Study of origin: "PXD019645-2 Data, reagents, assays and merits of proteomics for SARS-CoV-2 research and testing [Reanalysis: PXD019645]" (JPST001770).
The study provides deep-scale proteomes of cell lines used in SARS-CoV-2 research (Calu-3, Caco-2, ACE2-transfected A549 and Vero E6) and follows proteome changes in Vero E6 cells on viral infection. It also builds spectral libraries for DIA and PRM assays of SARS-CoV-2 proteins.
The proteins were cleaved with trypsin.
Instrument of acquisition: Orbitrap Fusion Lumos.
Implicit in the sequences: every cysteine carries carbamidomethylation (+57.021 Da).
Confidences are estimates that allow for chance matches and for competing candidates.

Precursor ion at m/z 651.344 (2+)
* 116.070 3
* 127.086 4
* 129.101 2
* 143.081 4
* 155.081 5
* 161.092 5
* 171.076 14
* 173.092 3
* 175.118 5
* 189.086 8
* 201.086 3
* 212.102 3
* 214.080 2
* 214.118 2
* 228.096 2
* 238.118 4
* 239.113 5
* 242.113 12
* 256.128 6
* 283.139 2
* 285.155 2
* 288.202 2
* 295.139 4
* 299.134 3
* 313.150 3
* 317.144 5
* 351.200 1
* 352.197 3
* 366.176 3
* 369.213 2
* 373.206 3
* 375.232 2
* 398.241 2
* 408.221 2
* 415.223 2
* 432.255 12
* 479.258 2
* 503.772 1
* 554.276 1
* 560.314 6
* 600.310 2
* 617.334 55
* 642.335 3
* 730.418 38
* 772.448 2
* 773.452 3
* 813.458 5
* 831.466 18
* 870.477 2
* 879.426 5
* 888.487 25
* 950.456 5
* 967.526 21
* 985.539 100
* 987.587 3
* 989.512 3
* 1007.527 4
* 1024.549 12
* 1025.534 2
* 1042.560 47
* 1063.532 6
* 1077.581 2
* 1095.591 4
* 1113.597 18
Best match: STAGPGTLGQGSLR [0.99]
PTMs: none
Elemental formula: C53H92N18O20
Calculated mass: 1300.6735 Da
Matched intensity: 85%
Bond coverage: 12 of 13
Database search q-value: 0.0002
Peak annotations: {"127.086": "internal GP-CO", "155.081": "internal GP", "161.092": "a2", "171.076": "b2-H2O", "173.092": "internal TA", "175.118": "y1", "189.086": "b2", "212.102": "internal GPG", "238.118": "internal PGT-H2O", "242.113": "b3-H2O", "256.128": "internal PGT", "283.139": "internal AGPG", "288.202": "y2", "299.134": "b4-H2O", "313.150": "internal GPGT", "317.144": "b4", "369.213": "internal PGTL", "375.232": "y3", "432.255": "y4", "560.314": "y5", "600.310": "y6-NH3", "617.334": "y6", "642.335": "precursor-H2O++", "730.418": "y7", "813.458": "y8-H2O", "831.466": "y8", "870.477": "y9-H2O", "888.487": "y9", "967.526": "y10-H2O", "985.539": "y10", "1024.549": "y11-H2O", "1025.534": "y11-NH3", "1042.560": "y11", "1095.591": "y12-H2O", "1113.597": "y12"}